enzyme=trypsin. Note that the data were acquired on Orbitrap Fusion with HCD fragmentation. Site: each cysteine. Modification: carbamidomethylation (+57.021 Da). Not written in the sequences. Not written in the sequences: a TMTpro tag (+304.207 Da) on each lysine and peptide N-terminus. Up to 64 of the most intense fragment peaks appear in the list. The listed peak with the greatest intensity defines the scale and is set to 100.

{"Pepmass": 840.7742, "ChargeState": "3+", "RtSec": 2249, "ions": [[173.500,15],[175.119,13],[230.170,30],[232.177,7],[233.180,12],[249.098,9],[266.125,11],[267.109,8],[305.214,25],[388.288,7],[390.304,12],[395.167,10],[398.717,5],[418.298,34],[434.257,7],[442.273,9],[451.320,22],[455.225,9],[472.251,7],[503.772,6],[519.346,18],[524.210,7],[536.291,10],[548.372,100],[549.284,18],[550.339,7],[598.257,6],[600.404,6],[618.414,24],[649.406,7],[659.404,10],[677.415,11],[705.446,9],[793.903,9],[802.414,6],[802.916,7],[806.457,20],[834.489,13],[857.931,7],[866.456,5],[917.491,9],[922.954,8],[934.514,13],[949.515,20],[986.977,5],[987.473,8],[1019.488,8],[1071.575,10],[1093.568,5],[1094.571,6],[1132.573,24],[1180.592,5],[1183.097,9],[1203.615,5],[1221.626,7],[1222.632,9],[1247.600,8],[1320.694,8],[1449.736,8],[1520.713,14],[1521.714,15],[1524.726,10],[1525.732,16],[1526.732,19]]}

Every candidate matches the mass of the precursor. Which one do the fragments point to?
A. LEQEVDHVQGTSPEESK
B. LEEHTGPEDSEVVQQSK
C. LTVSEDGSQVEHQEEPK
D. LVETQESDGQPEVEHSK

Answer: C
In terms of matched b and y ions, the counts are 4 for A, 4 for B, 20 for C and 2 for D.

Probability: 99%
Identified fragments: y2 at 548.372 | b1 at 418.298 | intact tag at 305.214 | b3 at 618.414 | y1 at 451.320 | b6 at 949.515 | y4 at 806.457 | b2 at 519.346 | y5 at 934.514 | b5 at 834.489 | a1 at 390.304 | y3 at 677.415 | int(HQ) at 266.125 | int(EHQ) at 395.167 | y6²⁺ at 536.291 | y6 at 1071.575 | y3-H2O at 659.404 | b4 at 705.446 | b12²⁺ at 793.903 | b9 13C at 1222.632 | y5-NH3 at 917.491 | int(EH-H2O) at 249.098 | int(EH) at 267.109 | b11 at 1449.736 | b10 at 1320.694 | b15²⁺ 13C at 987.473 | int(EHQE) at 524.210 | b9 at 1221.626 | b13²⁺ at 857.931 | b8 13C at 1094.571 | b3-H2O at 600.404 | b8 at 1093.568 | b9-H2O at 1203.615 | b15²⁺ at 986.977
Further peaks fit a co-eluting peptide: EDLGFSGQAPAER/2 at m/z 840.93, with y1 at 175.119 | y4 at 472.251 | b2 at 549.284 | b5 at 866.456 | y10 at 1019.488 | y11 at 1132.573 | y12 at 1247.600